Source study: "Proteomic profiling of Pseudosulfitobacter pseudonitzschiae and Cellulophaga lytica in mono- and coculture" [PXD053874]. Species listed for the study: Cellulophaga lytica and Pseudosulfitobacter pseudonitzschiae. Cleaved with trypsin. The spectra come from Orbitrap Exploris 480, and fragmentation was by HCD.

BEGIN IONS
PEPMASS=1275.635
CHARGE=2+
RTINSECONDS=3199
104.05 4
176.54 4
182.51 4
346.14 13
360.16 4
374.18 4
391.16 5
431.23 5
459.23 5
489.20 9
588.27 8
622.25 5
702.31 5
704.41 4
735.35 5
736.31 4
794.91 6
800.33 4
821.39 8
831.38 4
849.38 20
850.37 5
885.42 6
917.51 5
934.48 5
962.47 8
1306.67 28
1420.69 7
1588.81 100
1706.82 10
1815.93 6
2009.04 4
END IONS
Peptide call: VDMIEFGGIPANPEYNVLMEALK - 90%
Modifications: none | Chemical formula: C115H180N26O35S2 | Matched intensity: 83% | Cleavages seen: 10 of 22 | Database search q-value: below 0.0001 | From protein: Alcohol dehydrogenase (NADP(+)) (Celly_2841, F0RBK8) | Location: 57-79
Interpreted peaks: {"104.05": "imm M", "346.14": "b3", "360.16": "int(DMI)", "374.18": "int(MIE)", "391.16": "int(EFGG)", "431.23": "a4", "459.23": "b4", "489.20": "int(DMIE)", "588.27": "b5", "704.41": "y6", "735.35": "b6", "794.91": "y14^2+", "821.39": "a8", "831.38": "b8-H2O", "849.38": "b8", "917.51": "y8", "934.48": "a9", "962.47": "b9", "1306.67": "y11", "1420.69": "y12", "1588.81": "y14", "1815.93": "y17"}